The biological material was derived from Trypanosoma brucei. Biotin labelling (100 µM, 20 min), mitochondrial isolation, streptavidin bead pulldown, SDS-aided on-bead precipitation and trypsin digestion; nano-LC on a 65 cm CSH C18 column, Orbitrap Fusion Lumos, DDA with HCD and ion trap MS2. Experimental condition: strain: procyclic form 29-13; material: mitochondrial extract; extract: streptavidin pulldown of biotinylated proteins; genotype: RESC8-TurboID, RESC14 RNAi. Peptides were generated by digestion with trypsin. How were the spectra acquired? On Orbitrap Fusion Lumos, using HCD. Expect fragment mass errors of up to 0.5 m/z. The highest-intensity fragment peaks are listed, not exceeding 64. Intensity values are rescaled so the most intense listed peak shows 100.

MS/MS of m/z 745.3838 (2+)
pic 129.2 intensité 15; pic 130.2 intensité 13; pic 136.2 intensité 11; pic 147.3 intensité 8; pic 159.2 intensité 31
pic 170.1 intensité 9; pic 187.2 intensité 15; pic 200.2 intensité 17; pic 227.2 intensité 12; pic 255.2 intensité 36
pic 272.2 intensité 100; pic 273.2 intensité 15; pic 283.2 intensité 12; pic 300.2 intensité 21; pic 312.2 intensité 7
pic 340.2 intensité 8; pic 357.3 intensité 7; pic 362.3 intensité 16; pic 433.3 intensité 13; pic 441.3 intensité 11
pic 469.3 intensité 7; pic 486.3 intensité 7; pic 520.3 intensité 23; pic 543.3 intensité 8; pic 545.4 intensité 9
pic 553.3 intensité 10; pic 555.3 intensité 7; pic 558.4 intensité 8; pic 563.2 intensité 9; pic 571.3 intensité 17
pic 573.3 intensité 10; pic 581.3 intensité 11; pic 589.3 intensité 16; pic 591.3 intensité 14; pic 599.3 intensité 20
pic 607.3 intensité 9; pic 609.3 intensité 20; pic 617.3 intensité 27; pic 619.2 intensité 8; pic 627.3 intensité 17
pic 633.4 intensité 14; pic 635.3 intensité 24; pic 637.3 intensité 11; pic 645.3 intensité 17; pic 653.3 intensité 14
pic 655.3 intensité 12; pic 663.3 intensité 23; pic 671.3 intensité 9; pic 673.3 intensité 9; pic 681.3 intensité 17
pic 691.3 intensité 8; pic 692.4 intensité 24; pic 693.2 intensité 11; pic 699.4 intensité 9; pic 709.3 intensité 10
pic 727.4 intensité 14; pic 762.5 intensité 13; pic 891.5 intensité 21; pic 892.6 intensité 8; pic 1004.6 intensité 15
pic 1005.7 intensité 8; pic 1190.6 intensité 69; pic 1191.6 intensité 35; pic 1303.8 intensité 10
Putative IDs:
1. WIGEIEELSASQK [confident, 99%]
Modified residues: none | Chemical formula: C66H104N16O23 | Precursor mass error: +4.7 ppm | Intensity explained: 44% | Cleavages seen: 11 of 12 | Protein: Uncharacterized protein (Tb07.27E10.570, Q57ZG1) | Residues: 1238-1250 | Neutral mass: 1488.753 Da
Identified fragments: 147.3 y1; 272.2 a2; 300.2 b2; 340.2 b3-NH3; 357.3 b3; 362.3 y3; 433.3 y4; 469.3 b4-NH3; 486.3 b4; 520.3 y5; 558.4 y10-H2O^2; 571.3 a5; 581.3 b5-H2O; 599.3 b5; 633.4 y6; 762.5 y7; 891.5 y8; 892.6 y8+i; 1004.6 y9; 1005.7 y9+i; 1190.6 y11; 1191.6 y11+i; 1303.8 y12